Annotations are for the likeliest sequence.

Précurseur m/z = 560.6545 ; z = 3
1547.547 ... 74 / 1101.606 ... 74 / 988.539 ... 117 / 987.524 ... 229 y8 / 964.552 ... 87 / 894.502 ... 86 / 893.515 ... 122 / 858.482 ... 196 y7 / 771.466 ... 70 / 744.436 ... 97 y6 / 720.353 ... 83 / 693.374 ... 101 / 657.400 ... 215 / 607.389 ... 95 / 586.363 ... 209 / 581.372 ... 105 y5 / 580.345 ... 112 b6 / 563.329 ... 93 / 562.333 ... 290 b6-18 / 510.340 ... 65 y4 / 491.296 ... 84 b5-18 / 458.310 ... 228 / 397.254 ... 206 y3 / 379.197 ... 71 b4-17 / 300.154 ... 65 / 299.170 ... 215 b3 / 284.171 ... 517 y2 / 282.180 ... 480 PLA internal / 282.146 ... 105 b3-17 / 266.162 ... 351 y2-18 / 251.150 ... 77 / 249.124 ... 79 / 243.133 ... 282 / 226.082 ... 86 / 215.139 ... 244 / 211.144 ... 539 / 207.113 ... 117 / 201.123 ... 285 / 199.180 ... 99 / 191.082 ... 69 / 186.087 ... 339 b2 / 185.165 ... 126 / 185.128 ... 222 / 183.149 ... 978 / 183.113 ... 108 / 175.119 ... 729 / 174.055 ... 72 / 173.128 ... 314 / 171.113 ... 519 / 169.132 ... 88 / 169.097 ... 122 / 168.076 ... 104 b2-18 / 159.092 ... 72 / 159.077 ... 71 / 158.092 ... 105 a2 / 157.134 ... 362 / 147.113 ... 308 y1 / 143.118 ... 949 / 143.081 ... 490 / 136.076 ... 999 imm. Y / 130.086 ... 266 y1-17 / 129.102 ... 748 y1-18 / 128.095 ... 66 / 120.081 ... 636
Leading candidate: QGLPLAIENYALLHK
Estimated probability: 0.99
Modified residues: none; Explained intensity: 39%; Backbone bonds with an ion: 11 of 14; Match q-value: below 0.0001; Observed mass: 1678.942 Da; Residues whose order the peaks leave open: Q1-G2, P4-A6

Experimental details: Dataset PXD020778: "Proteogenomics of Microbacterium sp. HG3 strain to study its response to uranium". Organism: Microbacterium sp. Sample conditions: strain: HG3. Peptides were generated by digestion with trypsin. Data were collected on Q Exactive HF.